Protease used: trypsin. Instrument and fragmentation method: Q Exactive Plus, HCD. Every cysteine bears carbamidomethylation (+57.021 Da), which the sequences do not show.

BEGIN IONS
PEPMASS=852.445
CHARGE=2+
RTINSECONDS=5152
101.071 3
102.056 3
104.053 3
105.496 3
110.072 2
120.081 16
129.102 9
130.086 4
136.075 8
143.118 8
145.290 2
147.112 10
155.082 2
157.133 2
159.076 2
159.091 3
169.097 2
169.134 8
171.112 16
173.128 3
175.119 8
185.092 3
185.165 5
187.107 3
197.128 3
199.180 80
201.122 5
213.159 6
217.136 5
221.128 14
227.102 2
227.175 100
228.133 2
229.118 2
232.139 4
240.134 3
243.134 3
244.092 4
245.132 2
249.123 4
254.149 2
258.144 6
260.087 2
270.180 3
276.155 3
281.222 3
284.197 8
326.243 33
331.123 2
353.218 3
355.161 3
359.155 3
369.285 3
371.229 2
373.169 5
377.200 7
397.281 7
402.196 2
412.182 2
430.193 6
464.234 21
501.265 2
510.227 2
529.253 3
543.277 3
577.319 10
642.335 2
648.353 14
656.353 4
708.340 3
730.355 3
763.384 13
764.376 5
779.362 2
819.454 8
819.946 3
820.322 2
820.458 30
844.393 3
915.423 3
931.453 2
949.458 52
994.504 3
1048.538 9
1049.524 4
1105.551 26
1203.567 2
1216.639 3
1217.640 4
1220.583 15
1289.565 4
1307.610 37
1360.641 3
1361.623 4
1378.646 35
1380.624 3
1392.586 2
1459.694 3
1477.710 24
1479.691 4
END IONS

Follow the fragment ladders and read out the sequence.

The precursor at m/z 852.445, charge 2+, has a neutral mass of 1702.875 Da.

y series, read from the C-terminus, starting from water plus a proton (19.018):
y1 147.112: +128.094 = K
y2 276.155: +129.043 = E
y3 377.200: +101.045 = T
y4 464.234: +87.034 = S
y5 577.319: +113.085 = L/I
y6 648.353: +71.034 = A
y7 763.384: +115.031 = D
y8 949.458: +186.074 = W
y9 1048.538: +99.080 = V
y10 1105.551: +57.013 = G
y11 1220.583: +115.032 = D
y12 1307.610: +87.027 = S
y13 1378.646: +71.036 = A
y14 1477.710: +99.064 = V
Taking the last y ion from MH+ leaves 226.17 = possibly L/I + L/I

b series, read from the N-terminus, starting from a proton (1.007):
b2 227.175: +226.168 = possibly L/I + L/I
b3 326.243: +99.068 = V
b4 397.281: +71.038 = A
b(n) 656.353: +259.072 = a gap of unknown composition

These steps get as far as [226.168]VASDGVWDALSTEK, leaving the gaps open. Each L may be isoleucine.

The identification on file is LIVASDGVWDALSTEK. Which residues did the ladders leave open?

226.168 = LI (calculated 226.168)
Peptide mass: 1702.878 Da (calculated).

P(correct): 99%
Marked peaks: 227.18 = b2, 199.18 = a2, 949.46 = y8, 1307.61 = y12, 1378.65 = y13, 326.24 = b3, 1105.55 = y10, 1477.71 = y14, 464.23 = y4, 171.11 = int VA, 1220.58 = y11, 648.35 = y6, 763.38 = y7, 147.11 = y1, 577.32 = y5, 1048.54 = y9, 129.10 = y1-H2O, 143.12 = int VA-CO, 284.20 = int IVA, 397.28 = b4, 377.20 = y3, 213.16 = int IV, 258.14 = y2-H2O, 201.12 = int LS, 185.17 = int IV-CO, 373.17 = int VASD, 130.09 = y1-NH3, 1361.62 = y13-NH3, 656.35 = b7, 359.16 = int SDGV, 730.36 = y14-H2O++, 102.06 = imm(E), 369.29 = a4, 1459.69 = y14-H2O, 1360.64 = y13-H2O, 173.13 = int LS-CO, 159.09 = imm(W), 276.16 = y2, 1203.57 = y11-NH3, 371.23 = int IVAS, 260.09 = int SDG, 931.45 = y8-H2O, 331.12 = int ASDG, 159.08 = int AS